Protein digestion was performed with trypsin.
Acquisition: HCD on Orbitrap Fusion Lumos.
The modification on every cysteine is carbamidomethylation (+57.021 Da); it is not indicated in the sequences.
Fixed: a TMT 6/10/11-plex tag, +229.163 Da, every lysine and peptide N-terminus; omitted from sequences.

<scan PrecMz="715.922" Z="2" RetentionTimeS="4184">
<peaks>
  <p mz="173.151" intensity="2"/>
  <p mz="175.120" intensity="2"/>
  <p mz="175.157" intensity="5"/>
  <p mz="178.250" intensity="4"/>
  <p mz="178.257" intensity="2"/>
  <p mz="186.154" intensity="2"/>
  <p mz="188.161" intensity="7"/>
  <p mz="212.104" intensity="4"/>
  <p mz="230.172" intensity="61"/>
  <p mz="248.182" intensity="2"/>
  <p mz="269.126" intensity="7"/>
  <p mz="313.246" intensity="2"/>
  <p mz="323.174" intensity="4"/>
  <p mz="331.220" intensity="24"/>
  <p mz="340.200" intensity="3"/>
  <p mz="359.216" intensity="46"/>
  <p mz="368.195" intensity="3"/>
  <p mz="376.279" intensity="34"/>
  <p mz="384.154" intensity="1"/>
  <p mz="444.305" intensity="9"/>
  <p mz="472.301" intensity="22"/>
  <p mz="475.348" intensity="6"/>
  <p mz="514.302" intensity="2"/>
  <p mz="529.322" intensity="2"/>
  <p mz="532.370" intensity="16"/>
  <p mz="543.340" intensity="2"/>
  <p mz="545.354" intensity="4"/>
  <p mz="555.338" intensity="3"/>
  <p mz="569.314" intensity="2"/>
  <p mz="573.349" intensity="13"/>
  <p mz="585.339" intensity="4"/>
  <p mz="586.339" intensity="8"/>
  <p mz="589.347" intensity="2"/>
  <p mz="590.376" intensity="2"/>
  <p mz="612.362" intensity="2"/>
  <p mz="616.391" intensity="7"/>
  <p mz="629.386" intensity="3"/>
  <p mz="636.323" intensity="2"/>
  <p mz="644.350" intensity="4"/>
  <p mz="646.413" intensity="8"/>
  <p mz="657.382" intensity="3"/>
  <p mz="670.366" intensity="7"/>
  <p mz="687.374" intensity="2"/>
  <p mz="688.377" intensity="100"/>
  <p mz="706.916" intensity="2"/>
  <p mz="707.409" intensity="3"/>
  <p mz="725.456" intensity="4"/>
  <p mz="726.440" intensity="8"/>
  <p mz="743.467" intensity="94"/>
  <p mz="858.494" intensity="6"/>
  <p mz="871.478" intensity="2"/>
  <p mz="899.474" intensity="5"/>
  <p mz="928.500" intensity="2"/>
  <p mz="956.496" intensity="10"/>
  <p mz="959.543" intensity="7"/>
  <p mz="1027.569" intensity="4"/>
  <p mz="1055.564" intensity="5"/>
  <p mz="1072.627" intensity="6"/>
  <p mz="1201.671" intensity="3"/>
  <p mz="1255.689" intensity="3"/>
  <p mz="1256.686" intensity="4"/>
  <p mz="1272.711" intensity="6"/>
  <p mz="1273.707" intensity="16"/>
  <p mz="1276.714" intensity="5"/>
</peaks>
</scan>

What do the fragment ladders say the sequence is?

Neutral precursor mass: 1429.829 Da, from m/z 715.922 at charge 2+.

y series, read from the C-terminus, beginning at water plus a proton (19.018):
y1 376.279: +357.261 = K(+229.16)
y2 475.348: +99.069 = V
y3 532.370: +57.022 = G
y4 646.413: +114.043 = N
y5 743.467: +97.054 = P
y6 858.494: +115.027 = D
y7 959.543: +101.049 = T
y8 1072.627: +113.084 = L/I
End of the y ladder to MH+: 358.21 = E with the terminal +229.16

The b series goes from the N-terminus, and its starting value is a proton (1.007):
b1 359.216: +358.209 = E with the terminal +229.16
b2 472.301: +113.085 = L/I
b3 573.349: +101.048 = T
b4 688.377: +115.028 = D
b6 899.474: +211.097 = a gap that fits N + P (order open)
b7 956.496: +57.022 = G
b8 1055.564: +99.068 = V
Last b ion to MH+ minus water: 357.26 = K(+229.16)

With a calculated mass of 1429.818 Da, ELTDPNGVK is the matched peptide. The masses do not tell L from I, so that choice is not read from the ladders.

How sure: 0.99
Assigned peaks:
- 212.104: internal PN
- 230.172: cleaved tag
- 269.126: internal PNG
- 331.220: a1
- 359.216: b1
- 368.195: internal PNGV
- 376.279: y1
- 384.154: internal DPNG
- 444.305: a2
- 472.301: b2
- 475.348: y2
- 532.370: y3
- 545.354: a3
- 555.338: b3-H2O
- 573.349: b3
- 629.386: y4-NH3
- 646.413: y4
- 670.366: b4-H2O
- 688.377: b4
- 706.916: precursor-H2O++
- 707.409: precursor-NH3++
- 726.440: y5-NH3
- 743.467: y5
- 858.494: y6
- 871.478: a6
- 899.474: b6
- 928.500: a7
- 956.496: b7
- 959.543: y7
- 1027.569: a8
- 1055.564: b8
- 1072.627: y8